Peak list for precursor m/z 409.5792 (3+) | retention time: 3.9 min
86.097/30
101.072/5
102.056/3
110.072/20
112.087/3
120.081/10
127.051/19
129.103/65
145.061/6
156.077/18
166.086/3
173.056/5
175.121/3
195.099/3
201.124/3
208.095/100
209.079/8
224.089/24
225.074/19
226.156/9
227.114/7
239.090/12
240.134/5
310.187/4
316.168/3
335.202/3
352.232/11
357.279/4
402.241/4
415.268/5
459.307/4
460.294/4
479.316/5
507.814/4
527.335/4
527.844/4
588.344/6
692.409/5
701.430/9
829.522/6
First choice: GDPKKIEGRVK
Est. probability: 0.99
Calculated monoisotopic mass: 1225.7143 Da
Explained intensity: 35%
Protein: Chaperonin GroEL (groEL, A0A0K2G9S5)
Residues: 336-346
Species: Nitrospira moscoviensis
Observed mass: 1225.716 Da
Termini: one end was not made by the enzyme
Marked peaks: 459.307 y4, 588.344 y5, 701.430 y6, 829.522 y7, 415.268 y7++, 479.316 y8++, 527.844 y9++, 352.232 y9+++, 173.056 b2, 129.103 y1-H2O, 145.061 a2, 86.097 immonium L/I, 102.056 immonium E, 112.087 immonium R-NH3

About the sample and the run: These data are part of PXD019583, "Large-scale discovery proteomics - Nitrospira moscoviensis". Biological source: Nitrospira moscoviensis. enzyme=chymotrypsin. Analysis was carried out on Q Exactive.